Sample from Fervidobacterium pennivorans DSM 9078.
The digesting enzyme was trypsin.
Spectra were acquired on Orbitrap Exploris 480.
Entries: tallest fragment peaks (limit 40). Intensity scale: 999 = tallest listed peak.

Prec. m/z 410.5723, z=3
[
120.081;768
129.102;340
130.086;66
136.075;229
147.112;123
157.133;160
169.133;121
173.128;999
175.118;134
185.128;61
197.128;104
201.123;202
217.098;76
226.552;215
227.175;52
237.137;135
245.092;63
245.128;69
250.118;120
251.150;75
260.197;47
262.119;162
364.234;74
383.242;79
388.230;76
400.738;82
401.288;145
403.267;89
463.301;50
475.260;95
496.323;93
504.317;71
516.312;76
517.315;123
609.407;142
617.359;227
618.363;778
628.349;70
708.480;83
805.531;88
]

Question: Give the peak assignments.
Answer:
y1 147.112
y3 383.242
y4 496.323
y5 609.407
y6 708.480
y7 805.531
y7^2 403.267
b2 262.119
y1-18 129.102
y1-17 130.086
b2-17 245.092
int ILH 364.234
int VILH 463.301
Imm-F 120.081
Imm-Y 136.075

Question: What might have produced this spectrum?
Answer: FNYPVILHVK
P(correct): 99%
Lower-ranked matches: nothing close

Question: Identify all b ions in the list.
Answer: b2.

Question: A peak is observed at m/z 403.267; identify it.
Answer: The signal at m/z 403.267 corresponds to y7^2, namely the last 7 residues (PVILHVK), charge 2+.

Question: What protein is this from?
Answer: Probable septum site-determining protein MinC (minC, H9UD30), residues 186 to 195.